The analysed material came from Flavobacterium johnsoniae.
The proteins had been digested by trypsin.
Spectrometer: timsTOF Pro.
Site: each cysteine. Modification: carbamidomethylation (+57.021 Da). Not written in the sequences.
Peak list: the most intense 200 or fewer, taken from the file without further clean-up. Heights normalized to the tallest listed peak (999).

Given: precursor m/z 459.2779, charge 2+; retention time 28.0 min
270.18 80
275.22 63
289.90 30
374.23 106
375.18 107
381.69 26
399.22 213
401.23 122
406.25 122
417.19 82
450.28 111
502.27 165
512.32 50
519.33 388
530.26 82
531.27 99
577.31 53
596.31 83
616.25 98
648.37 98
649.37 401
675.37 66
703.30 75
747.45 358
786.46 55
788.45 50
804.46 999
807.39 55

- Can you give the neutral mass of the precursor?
  Evaluating 2 × (m/z − 1.00728) gives 916.541 Da.

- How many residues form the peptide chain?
  8 residues.

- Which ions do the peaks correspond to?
  804.46 y7, 519.33 y4, 747.45 y6, 399.22 b4, 502.27 internal-EIMK, 406.25 y3, 450.28 prec-H2O^2+, 374.23 y6^2+, 648.37 y5, 270.18 b3, 786.46 y7-H2O, 512.32 b5

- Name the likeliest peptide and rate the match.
  IGVEIMKK
Posterior probability: 0.99

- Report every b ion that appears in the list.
  b3, b4 and b5.

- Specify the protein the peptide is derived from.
  Glutathione hydrolase proenzyme (BKM63_21675, A0A1J7C2X1), residues 43 to 50 (other genes whose proteins hold it: 1).

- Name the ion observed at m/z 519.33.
  m/z 519.33 is labelled y4, which refers to the last 4 residues (IMKK), charge 1+.